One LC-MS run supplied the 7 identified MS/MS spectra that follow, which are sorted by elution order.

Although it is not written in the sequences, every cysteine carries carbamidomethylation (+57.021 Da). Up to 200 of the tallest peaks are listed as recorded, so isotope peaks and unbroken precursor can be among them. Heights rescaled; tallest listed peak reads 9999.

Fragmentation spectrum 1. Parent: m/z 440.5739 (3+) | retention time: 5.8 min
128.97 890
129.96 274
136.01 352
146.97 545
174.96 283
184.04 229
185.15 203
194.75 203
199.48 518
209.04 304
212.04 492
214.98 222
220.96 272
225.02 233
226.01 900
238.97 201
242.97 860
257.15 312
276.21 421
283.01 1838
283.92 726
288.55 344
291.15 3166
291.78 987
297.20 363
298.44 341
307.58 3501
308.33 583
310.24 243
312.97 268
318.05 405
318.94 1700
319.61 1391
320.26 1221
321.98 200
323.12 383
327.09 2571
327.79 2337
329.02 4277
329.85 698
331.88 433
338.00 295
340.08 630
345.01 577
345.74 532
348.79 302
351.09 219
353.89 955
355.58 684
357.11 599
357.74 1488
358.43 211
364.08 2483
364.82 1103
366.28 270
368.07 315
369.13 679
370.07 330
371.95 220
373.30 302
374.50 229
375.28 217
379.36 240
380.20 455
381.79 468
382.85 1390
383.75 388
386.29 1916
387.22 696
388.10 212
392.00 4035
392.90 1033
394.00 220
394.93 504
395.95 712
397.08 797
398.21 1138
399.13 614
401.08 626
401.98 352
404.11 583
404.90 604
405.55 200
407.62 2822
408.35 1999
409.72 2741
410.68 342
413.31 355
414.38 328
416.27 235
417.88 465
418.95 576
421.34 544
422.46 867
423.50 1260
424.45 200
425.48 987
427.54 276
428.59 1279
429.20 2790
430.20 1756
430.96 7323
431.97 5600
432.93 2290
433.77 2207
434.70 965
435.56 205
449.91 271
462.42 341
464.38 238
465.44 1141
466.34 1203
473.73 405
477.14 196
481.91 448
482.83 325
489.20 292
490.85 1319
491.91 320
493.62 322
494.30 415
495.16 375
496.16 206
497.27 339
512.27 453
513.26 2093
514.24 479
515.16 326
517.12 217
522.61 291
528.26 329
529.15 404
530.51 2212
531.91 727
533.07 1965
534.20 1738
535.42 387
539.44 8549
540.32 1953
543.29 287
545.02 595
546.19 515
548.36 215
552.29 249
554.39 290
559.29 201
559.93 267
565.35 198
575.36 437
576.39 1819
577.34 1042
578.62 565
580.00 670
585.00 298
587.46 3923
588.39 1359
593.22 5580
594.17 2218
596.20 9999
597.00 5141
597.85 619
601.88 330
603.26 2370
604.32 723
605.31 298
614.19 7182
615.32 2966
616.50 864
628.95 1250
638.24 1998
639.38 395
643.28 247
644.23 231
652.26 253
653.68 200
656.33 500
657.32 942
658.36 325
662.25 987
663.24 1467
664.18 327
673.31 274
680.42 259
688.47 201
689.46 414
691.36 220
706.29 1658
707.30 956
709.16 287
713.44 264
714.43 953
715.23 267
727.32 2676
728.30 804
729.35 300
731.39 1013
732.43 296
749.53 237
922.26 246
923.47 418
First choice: KNPGPVITDNHK (99%)
Calculated monoisotopic mass: 1318.6993 Da
Precursor error: +0.4 ppm
Source protein: NADH-quinone oxidoreductase subunit D (nuoD, B2U7Q8)
Protein positions: 305-316
Ions assigned: y11++ 596.20, y10++ 539.44, y5 614.19, b6 593.22, b11+++ 392.00, b11++ 587.46, y5++ 307.58, y5 isotope 615.32, y6 727.32, y6++ 364.08, b6 isotope 594.17, y4 513.26, b7 706.29, y9++ 490.85, y3 398.21, b7 isotope 707.30, b7++ 353.89, b2-NH3 226.01, b2 242.97, y6 isotope 728.30, b3 340.08, y4 isotope 514.24, y8 923.47

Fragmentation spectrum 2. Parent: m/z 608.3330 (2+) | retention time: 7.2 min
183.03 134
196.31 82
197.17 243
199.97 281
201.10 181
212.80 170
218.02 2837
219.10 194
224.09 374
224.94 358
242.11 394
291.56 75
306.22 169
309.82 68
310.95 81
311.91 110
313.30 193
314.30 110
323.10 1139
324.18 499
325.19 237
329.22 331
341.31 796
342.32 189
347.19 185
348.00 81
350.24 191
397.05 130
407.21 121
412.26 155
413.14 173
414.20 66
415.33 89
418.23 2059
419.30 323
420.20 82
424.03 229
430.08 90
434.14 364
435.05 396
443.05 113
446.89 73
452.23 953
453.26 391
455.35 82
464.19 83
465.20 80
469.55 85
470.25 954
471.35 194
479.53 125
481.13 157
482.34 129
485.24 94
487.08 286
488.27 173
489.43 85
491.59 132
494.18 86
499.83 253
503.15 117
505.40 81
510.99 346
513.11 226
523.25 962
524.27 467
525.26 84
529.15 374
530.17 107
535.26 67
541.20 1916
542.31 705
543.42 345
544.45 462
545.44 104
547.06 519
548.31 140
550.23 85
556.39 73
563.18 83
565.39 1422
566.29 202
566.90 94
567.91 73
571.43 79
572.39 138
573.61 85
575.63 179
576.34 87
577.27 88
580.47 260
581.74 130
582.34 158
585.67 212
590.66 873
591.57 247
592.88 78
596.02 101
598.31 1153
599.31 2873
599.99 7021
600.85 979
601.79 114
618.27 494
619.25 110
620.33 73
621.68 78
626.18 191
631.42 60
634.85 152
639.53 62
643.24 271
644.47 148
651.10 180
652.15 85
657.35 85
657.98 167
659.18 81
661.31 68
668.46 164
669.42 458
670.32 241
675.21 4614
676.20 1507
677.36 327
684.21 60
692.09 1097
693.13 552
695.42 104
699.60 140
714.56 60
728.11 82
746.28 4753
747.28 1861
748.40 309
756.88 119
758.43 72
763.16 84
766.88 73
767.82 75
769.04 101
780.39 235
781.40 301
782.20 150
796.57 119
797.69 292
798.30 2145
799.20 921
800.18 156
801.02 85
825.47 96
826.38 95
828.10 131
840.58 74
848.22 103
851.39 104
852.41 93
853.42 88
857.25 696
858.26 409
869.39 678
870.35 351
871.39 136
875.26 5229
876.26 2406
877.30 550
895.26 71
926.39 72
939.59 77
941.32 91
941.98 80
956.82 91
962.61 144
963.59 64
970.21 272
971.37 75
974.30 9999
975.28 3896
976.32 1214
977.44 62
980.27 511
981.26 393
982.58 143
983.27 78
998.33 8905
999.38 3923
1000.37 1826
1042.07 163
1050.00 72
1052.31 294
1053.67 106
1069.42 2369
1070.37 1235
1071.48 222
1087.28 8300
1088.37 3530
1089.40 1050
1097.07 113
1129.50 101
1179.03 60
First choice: KLVEAGAEAEAK (99%)
Calculated monoisotopic mass: 1214.6507 Da
Precursor error: +0.6 ppm
Source protein: Large ribosomal subunit protein bL12 (rplL, B2UEN7)
Protein positions: 113-124
Ions assigned: y10 974.30, b10 998.33, y11 1087.28, y9 875.26, y8 746.28, y7 675.21, b10 isotope 999.38, y10 isotope 975.28, y11 isotope 1088.37, precursor-H2O++ 599.31, y2 218.02, y9 isotope 876.26, b11 1069.42, b8 798.30, y4 418.23, b5 541.20, y8 isotope 747.28, y7 isotope 676.20, b6 598.31, b3-H2O 323.10, b5-H2O 523.25, b4 470.25, b4-H2O 452.23, b8 isotope 799.20, b5 isotope 542.31, y9-H2O 857.25, b9 869.39, y5 547.06, y6 618.27, b2 242.11, b2-H2O 224.09, y5-H2O 529.15, b9 isotope 870.35, y4 isotope 419.30, b11-NH3 1052.31, y2-H2O 199.97, b8-H2O 780.39, b4 isotope 471.35, y6 isotope 619.25, y5-H2O isotope 530.17

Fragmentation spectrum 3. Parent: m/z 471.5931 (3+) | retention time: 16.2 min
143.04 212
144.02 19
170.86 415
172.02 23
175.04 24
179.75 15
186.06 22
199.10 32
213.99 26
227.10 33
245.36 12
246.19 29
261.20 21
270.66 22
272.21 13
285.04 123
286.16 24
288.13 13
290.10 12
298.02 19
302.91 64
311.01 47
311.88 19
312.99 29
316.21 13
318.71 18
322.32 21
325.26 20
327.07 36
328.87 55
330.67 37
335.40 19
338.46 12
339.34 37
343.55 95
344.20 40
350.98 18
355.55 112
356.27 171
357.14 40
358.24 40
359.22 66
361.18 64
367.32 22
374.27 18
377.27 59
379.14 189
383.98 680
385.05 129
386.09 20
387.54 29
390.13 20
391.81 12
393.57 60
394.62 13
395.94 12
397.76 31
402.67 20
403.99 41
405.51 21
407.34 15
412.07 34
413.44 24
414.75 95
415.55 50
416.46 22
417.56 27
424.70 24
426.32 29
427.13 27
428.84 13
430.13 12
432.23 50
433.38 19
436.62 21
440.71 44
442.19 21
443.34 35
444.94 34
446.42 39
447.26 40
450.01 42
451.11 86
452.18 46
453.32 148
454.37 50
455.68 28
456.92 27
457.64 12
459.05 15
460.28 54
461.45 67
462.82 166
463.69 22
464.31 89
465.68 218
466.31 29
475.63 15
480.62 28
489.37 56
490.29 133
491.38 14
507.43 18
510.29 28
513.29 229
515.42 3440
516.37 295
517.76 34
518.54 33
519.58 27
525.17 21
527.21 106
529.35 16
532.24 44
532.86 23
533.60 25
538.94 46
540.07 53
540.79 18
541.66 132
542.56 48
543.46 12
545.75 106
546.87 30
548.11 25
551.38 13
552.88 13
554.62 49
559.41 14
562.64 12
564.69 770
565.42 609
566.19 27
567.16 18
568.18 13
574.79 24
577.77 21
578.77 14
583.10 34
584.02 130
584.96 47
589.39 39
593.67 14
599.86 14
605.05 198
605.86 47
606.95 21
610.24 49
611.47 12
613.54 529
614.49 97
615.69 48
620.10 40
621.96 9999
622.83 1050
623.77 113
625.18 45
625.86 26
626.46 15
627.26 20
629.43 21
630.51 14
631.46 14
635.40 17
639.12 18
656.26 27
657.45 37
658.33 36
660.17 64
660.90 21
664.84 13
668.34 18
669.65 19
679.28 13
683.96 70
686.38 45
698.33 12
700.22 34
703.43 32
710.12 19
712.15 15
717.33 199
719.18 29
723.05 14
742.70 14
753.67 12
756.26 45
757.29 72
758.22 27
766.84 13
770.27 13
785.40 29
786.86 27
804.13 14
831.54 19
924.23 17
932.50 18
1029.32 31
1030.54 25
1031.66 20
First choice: GLNVPFVGPDNRK (90%)
Calculated monoisotopic mass: 1411.7572 Da
Precursor error: +0.2 ppm
Ions assigned: y11++ 621.96, y9++ 515.42, y10++ 564.69, b2 170.86, precursor-H2O+++ 465.68

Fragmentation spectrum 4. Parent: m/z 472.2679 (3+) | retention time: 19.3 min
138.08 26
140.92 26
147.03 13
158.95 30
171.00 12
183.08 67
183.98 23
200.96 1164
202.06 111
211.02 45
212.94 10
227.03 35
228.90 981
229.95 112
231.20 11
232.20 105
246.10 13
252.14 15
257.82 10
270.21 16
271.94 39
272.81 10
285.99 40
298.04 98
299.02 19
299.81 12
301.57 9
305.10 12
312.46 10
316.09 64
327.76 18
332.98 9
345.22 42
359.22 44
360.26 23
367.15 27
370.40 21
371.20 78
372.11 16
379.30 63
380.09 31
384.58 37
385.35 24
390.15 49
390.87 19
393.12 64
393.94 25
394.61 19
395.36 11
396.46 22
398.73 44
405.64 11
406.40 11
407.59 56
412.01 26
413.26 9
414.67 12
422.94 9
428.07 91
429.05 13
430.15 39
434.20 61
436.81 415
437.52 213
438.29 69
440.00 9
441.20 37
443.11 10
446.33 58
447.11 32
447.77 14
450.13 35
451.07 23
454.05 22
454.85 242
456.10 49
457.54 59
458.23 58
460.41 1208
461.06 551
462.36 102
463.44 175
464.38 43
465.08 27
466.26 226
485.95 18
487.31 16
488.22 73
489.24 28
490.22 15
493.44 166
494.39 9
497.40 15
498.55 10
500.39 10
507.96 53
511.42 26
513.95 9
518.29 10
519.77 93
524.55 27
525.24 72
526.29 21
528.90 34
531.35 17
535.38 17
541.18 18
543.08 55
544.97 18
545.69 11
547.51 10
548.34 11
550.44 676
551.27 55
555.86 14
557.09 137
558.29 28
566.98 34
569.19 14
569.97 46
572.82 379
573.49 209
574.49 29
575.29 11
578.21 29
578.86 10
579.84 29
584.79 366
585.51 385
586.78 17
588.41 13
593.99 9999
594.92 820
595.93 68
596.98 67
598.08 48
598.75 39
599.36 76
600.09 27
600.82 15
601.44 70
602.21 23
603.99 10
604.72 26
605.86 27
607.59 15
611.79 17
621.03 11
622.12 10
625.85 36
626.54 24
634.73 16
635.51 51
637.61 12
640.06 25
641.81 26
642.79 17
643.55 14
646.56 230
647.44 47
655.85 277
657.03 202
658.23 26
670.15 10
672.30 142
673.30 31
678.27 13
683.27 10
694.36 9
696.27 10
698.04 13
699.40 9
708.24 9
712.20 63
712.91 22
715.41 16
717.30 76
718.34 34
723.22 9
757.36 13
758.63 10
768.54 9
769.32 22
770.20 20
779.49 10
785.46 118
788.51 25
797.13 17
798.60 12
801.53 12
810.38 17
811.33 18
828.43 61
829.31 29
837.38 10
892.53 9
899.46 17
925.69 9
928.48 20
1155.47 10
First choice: DLSNIDRIEVLK (90%)
Calculated monoisotopic mass: 1413.7827 Da
Precursor error: -0.6 ppm
Ions assigned: y10++ 593.99, a2 200.96, b2 228.90, y9++ 550.44, y7++ 436.81, y10-H2O++ 584.79, precursor-H2O+++ 466.26

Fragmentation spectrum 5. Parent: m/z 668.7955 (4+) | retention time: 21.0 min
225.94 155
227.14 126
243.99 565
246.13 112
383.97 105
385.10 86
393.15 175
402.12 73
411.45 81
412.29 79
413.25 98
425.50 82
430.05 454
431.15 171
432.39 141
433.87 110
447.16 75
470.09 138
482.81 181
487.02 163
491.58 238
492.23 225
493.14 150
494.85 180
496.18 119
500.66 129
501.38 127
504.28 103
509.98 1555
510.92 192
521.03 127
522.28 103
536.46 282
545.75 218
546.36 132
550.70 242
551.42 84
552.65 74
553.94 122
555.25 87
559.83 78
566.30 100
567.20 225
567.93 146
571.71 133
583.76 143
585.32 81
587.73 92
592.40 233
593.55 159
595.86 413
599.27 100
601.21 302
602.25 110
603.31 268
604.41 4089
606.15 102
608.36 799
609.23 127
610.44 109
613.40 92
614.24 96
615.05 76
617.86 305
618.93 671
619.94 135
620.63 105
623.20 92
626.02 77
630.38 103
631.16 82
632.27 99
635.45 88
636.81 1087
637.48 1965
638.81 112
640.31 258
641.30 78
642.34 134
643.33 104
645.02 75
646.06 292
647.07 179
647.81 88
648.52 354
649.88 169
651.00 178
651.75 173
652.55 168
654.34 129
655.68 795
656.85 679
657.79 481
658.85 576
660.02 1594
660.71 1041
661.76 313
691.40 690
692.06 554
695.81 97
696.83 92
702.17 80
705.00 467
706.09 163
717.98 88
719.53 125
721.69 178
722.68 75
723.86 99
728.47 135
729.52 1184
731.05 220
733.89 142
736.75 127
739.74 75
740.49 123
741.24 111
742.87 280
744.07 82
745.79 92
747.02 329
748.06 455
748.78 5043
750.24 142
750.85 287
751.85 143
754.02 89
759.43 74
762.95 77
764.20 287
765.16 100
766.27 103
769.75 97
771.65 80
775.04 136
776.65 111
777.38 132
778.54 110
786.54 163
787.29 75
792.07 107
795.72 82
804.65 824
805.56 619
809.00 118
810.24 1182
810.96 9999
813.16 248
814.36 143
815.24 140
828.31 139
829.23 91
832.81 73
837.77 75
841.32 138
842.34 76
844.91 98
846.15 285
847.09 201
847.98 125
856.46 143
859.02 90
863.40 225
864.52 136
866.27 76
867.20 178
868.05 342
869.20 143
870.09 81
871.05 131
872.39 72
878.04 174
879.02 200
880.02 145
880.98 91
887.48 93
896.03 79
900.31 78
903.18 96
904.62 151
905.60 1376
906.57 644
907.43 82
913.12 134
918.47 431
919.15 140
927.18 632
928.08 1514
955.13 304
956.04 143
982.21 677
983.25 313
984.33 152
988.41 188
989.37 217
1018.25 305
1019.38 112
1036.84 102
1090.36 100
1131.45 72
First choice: DQWGNYVPNVHFDDHENDIAMR (99%)
Calculated monoisotopic mass: 2671.1510 Da
Precursor error: +0.7 ppm
Source protein: 2-methyl-1,2-propanediol dehydrogenase (mpdB, A0A2P4RMC6)
Protein positions: 404-425
Ions assigned: y19+++ 748.78, y15+++ 604.41, y15++ 905.60, b12++ or y18+++ 729.52, b3 430.05, y16++ 955.13, b5 601.21, b6 764.20, b7 863.40, b3 isotope 431.15, b7 isotope 864.52, b5 isotope 602.25, b6 isotope 765.16

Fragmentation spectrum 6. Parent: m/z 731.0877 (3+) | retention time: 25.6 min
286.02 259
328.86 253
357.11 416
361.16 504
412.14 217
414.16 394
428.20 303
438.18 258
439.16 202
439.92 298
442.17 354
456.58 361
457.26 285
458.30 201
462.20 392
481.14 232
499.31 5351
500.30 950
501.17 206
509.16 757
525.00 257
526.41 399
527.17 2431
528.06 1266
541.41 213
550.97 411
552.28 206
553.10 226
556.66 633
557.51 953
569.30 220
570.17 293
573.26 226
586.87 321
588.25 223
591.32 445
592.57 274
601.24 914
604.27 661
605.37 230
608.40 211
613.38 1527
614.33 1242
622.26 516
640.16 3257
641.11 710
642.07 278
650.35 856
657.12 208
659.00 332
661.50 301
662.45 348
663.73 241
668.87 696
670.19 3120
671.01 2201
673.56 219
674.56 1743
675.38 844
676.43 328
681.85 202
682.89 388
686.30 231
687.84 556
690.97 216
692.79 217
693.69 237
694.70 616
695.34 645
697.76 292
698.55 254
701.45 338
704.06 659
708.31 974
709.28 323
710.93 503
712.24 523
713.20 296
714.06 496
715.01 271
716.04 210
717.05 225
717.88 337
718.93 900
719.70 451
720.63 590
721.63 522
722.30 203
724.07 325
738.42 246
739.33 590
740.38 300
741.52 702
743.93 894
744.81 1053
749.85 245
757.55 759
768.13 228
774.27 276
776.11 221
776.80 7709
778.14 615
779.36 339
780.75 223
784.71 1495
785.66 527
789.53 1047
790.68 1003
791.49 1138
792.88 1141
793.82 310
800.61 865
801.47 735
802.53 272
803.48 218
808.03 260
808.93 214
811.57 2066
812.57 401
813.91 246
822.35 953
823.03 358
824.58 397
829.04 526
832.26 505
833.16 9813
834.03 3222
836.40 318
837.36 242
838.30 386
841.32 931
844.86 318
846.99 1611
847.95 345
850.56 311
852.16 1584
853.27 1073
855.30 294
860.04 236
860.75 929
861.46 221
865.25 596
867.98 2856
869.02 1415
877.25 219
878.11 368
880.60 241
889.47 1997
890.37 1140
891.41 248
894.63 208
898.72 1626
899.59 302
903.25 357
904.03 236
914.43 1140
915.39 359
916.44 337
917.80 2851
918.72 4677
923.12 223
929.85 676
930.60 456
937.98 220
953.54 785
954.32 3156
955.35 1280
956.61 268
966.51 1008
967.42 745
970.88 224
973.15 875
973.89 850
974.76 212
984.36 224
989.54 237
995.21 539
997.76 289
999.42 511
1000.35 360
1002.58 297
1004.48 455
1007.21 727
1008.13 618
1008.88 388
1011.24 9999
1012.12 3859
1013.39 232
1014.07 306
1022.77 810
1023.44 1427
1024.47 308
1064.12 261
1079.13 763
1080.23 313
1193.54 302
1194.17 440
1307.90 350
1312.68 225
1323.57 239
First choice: AVDAGILVINIDNRLDPAALK (99%)
Calculated monoisotopic mass: 2190.2372 Da
Precursor error: +1.8 ppm
Ions assigned: y19++ 1011.24, y15++ 833.16, y14++ 776.80, y5 499.31, b7 640.16, y12++ 670.19, y17++ 917.80, b6 527.17, y16++ 889.47, y19+++ 674.56, b16++ 846.99, y11++ 613.38, b20++ 1023.44, b15++ 789.53, b10 or b19++ 966.51, y5 isotope 500.30, b7 isotope 641.11, b8 739.33, b4 357.11, b5 414.16, b8 isotope 740.38, b3 286.02

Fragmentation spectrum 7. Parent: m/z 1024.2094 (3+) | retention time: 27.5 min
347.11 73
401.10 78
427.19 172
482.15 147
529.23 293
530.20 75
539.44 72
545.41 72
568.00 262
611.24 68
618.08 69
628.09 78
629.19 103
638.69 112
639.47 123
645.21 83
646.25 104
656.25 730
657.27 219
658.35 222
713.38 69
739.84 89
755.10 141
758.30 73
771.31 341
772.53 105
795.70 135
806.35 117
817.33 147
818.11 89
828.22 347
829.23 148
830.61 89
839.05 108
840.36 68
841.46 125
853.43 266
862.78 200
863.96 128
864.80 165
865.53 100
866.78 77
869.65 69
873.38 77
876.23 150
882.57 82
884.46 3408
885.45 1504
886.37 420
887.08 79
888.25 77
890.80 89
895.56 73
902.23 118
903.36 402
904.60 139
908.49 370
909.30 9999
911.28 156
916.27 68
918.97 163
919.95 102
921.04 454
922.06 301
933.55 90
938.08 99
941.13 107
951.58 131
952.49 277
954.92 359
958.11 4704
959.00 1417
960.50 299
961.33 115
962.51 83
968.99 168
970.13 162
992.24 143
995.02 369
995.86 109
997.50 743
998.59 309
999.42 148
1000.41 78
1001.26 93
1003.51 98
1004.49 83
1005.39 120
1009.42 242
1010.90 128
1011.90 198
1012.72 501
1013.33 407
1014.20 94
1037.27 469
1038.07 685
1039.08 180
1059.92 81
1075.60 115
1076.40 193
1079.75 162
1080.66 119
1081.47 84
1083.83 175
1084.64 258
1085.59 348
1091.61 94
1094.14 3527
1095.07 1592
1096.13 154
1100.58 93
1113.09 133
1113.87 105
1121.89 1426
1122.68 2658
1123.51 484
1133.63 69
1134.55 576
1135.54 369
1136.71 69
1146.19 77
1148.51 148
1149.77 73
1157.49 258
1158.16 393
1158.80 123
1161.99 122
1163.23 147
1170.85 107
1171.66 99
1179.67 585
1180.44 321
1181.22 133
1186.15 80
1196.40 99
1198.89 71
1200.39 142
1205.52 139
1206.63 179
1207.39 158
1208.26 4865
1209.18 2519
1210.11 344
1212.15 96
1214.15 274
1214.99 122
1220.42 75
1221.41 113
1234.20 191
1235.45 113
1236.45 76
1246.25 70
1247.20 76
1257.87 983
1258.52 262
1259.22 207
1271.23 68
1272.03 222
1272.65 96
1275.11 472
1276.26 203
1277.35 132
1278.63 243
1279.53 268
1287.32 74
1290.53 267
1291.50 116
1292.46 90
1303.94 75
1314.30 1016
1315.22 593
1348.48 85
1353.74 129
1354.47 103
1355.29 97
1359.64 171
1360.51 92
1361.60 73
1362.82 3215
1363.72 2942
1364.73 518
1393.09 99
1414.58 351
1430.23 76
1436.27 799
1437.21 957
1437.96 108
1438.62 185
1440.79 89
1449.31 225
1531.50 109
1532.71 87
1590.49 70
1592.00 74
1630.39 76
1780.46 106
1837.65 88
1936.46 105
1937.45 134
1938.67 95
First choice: AQFPLVGDPTHALTNAFGVHIPEEGLALR (99%)
Calculated monoisotopic mass: 3069.6036 Da
Precursor error: +0.9 ppm
Source protein: Alkyl hydroperoxide reductase C (ahpC, A0A1C0XPY9)
Protein positions: 92-120
Ions assigned: y26+++ 909.30, y23++ 1208.26, y27+++ 958.11, b21++ 1094.14, y8 884.46, y26++ 1362.82, y8 isotope 885.45, y21++ 1121.89, y25++ 1314.30, y24++ 1257.87, y27++ 1436.27, y9 997.50, b6 656.25, y22++ 1179.67, y10 1134.55, b9-NH3 908.49, b8 828.22, y9 isotope 998.59, y12 1290.53, y16-H2O++ 853.43, y10++ 568.00, b10-NH3 1009.42, y6 658.35, b6 isotope 657.27, b8 isotope 829.23, y12 isotope 1291.50

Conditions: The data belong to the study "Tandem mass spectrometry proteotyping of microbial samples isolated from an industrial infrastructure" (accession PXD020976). Microbial isolates from water of two industrial radionuclide storage pools were cultured and identified by tandem mass spectrometry proteotyping (phylopeptidomics). Each isolate proteome was analysed to determine its taxonomy, with no experimental comparison between conditions. Protease: trypsin. The measurements were made on LTQ Orbitrap. The fragment scans are low resolution (about ±0.5 m/z).